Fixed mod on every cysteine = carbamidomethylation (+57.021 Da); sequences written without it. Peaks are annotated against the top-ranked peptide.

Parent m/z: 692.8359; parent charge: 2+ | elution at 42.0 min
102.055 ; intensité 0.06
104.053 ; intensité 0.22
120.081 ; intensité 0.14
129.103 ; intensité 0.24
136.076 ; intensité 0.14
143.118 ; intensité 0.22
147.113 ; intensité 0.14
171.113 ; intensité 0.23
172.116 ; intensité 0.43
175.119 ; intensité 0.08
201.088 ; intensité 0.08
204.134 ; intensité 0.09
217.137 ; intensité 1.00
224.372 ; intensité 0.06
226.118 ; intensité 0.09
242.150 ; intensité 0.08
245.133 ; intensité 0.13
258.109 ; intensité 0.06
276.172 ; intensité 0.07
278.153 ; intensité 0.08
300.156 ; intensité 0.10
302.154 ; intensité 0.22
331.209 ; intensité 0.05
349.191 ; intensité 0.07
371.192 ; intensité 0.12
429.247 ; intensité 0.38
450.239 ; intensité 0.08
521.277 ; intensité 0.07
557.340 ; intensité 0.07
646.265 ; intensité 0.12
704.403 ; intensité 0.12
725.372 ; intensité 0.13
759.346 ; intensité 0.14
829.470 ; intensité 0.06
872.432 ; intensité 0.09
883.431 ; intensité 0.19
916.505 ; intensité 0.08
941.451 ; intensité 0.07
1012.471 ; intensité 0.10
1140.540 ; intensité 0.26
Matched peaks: 147.113 [y1] | 278.153 [y2] | 349.191 [y3] | 450.239 [y4] | 521.277 [y5] | 725.372 [y7] | 883.431 [y9] | 1012.471 [y10] | 1140.540 [y12] | 245.133 [b2] | 302.154 [b3] | 129.103 [y1-H2O] | 217.137 [a2] | 143.118 [internal IG-CO] | 171.113 [internal IG] | 201.088 [internal AE] | 242.150 [internal IGA] | 258.109 [internal GAE] | 371.192 [internal IGAE] | 102.055 [imm E] | 104.053 [imm M] | 120.081 [imm F]
Possible peptides:
1) MIGAEGTGFATAMK, near certain, 99%
Molecular formula: C59H97N15O19S2
Cleavages seen: 10 of 13
From protein: Acyl-CoA dehydrogenase (OGH68_13950, A0ABY6I660)
Position in protein: 230-243
Precursor neutral mass: 1383.657 Da
Residues whose order the peaks leave open: M1-I2, G6-T7, G8-F9
Probably co-isolated: GMERGDLLSANGGIFKPQGK (3+), giving 204.134 [y2] | 429.247 [y4] | 557.340 [y5] | 646.265 [b6] | 759.346 [b7] | 872.432 [b8]

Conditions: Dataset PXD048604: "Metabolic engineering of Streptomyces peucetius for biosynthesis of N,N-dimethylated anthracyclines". The specimen is from Streptomyces peucetius subsp. caesius. The proteins underwent trypsin digestion. Fragmentation was carried out by HCD, with Q Exactive HF as the instrument.